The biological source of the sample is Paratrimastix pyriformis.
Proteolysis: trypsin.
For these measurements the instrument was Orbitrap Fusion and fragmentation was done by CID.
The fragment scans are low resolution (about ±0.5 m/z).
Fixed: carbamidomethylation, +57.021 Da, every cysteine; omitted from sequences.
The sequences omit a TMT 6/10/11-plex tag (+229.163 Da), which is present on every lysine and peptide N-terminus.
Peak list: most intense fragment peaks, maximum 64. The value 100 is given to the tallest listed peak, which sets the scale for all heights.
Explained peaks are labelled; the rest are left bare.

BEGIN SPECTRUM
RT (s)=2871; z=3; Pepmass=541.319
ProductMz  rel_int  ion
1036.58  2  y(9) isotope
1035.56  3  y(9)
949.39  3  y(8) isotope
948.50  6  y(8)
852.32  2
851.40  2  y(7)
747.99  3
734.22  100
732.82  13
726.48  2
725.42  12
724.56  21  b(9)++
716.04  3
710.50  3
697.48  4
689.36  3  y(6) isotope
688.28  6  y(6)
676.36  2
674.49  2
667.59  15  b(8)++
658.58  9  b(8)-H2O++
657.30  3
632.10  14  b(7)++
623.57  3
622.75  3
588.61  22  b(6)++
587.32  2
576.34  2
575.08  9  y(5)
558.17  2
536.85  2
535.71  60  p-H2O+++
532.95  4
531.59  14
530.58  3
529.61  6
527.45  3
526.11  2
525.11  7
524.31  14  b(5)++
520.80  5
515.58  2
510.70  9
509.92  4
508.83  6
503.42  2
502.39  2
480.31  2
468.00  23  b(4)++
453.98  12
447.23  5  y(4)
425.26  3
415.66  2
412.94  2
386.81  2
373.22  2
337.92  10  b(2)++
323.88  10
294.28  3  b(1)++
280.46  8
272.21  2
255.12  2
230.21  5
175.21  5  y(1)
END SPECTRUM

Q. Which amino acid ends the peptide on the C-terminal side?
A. The residue is arginine (R).

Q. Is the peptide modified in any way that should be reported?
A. No, none to report.

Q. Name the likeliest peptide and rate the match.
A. KSPYIQSANR
Match confidence: secure, 99%

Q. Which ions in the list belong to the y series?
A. y1, y4, y5, y6, y7, y8 and y9.

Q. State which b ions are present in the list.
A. b1, b2, b4, b5, b6, b7, b8 and b9.

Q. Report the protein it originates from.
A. Tubulin gamma chain (PAPYR_7514, A0ABQ8UFI4), residues 359 to 368.